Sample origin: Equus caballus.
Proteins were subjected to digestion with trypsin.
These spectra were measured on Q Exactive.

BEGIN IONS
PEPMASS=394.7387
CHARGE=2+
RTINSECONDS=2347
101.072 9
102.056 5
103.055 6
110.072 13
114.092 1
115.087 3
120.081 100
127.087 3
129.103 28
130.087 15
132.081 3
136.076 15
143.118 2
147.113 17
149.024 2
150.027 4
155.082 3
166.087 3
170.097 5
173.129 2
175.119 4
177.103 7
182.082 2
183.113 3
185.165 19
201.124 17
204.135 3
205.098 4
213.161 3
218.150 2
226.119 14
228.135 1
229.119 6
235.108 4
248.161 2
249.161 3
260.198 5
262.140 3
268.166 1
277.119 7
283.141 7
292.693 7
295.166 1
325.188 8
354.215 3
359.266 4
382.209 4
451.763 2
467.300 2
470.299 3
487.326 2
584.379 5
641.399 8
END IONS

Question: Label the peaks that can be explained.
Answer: 147.11: y1, 260.20: y2, 359.27: y3, 487.33: y4, 584.38: y5, 292.69: y5^2, 641.40: y6, 205.10: b2, 129.10: y1-18, 130.09: y1-17, 470.30: y4-17, 177.10: a2, 127.09: GP-28 internal, 155.08: GP internal, 185.17: VL-28 internal, 213.16: VL internal, 226.12: PQ internal, 228.14: QV internal, 283.14: GPQ internal, 325.19: PQV internal, 382.21: GPQV internal, 101.07: imm Q, 120.08: imm F

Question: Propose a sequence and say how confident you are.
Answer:
1. FGPQVLK (secure, 99%)

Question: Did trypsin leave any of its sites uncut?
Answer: Count: 0.